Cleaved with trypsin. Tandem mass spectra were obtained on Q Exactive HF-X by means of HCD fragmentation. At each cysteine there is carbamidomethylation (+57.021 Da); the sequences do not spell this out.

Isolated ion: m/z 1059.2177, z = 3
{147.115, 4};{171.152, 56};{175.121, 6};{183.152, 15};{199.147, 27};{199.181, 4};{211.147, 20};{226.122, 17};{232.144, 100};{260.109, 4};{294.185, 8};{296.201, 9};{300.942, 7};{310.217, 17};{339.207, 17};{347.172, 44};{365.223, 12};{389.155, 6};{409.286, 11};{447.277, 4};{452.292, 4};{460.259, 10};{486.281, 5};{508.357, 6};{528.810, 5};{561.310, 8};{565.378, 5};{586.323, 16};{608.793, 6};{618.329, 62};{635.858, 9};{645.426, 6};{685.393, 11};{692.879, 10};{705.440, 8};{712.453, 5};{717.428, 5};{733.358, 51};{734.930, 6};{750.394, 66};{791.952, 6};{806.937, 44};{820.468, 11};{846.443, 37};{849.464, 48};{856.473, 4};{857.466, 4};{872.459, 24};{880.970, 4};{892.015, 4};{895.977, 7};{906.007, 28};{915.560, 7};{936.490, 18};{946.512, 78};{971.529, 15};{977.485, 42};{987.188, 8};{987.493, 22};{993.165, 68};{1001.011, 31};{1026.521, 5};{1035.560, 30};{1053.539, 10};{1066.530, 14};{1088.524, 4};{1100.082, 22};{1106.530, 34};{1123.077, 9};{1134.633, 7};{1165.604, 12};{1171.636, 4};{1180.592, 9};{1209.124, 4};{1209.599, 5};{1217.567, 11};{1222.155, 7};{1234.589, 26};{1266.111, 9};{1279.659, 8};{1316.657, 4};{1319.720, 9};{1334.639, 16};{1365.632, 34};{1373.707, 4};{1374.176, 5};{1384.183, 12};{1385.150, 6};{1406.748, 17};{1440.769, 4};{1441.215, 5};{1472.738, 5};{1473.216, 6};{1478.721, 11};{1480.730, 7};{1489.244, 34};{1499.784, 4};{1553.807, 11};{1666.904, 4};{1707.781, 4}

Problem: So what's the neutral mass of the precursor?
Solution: It comes to 3174.631 Da, via (m/z − 1.00728) × 3.

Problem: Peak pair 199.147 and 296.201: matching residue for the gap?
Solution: Taking the difference yields 97.054, in agreement with proline (P), residue mass 97.053.

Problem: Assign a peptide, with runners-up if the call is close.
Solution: VVPIVHNRPIEDVNDIMQEMIDGTIN(+0.98)GR, probability 0.99

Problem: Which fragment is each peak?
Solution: 232.14: y2 | 993.17: y26³⁺ | 618.33: y6 | 171.15: a2 | 733.36: y7 | 849.46: b15²⁺ | 347.17: y3 | 977.49: y9 | 846.44: y8 | 1106.53: y10 | 1489.24: y26²⁺ | 1365.63: y12 | 1035.56: b18²⁺ | 906.01: b16²⁺ | 199.15: b2 | 1234.59: y11 | 1100.08: b19²⁺ | 211.15: PI internal | 310.22: VPI internal | 1334.64: y23²⁺ | 971.53: b17²⁺ | 183.15: PI-CO internal | 1165.60: b20²⁺ | 1384.18: y24²⁺ | 685.39: b12²⁺ | 409.29: b4 | 1217.57: y11-NH3 | 1478.72: y13 | 1053.54: parent-NH3³⁺ | 460.26: y4 | 1266.11: y22²⁺ | 296.20: b3 | 561.31: y5 | 1279.66: b22²⁺ | 1480.73: y26-NH3²⁺ | 1222.16: b21²⁺ | 915.56: b8 | 734.93: b13²⁺ | 389.16: MQE internal | 508.36: b5 | 608.79: y11-H2O²⁺ | 175.12: y1 | 791.95: b14²⁺ | 1472.74: b26²⁺ | 717.43: PIVHNR internal | 260.11: MQ internal | 1088.52: y10-H2O | 447.28: PIVH internal | 1707.78: y15